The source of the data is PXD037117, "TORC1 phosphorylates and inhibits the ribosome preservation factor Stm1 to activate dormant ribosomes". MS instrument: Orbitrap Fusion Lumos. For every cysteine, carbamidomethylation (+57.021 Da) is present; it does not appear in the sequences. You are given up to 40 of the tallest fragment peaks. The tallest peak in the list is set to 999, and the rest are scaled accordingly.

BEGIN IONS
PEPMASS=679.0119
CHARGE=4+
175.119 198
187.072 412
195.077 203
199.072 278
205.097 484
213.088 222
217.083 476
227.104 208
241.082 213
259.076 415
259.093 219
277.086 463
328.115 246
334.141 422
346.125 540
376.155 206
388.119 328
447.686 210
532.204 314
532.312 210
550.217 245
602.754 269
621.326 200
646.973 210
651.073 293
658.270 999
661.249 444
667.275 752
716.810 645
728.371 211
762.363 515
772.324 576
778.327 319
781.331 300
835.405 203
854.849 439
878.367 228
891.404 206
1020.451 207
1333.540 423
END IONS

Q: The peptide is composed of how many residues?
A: 22 residues.

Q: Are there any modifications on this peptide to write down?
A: Modified: yes (oxidation on M9 and phosphorylation on S13).

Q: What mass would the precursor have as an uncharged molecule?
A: Mass (neutral) 2712.018 Da, computed as (m/z − 1.00728) × 4.

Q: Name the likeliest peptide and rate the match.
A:
1) FGESEEVEM(ox)EVES(ph)DEEDDKQEK: 0.99

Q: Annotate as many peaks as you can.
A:
y4 532.312
y6 762.363
y7 891.404
y8 1020.451
b2 205.097
b3 334.141
b5 550.217
b7 778.327
y10-H3PO4++ 602.754
y11-H3PO4 1333.540
y11-H3PO4++ 667.275
y12-H3PO4++ 716.810
y13-H3PO4++ 781.331
y14-H3PO4++ 854.849
b5-H2O 532.204
b6-H2O 661.249
internal GE 187.072
internal ES-H2O 199.072
internal ES 217.083
internal EE-H2O 241.082
internal EM(ox)-H2O 259.076
internal EE 259.093
internal EM(ox) 277.086
internal ESE-H2O 328.115
internal ESE 346.125
internal VEM(ox) 376.155

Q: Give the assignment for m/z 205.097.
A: m/z 205.097 is due to b2, that is, the first 2 residues (FG), charge 1+.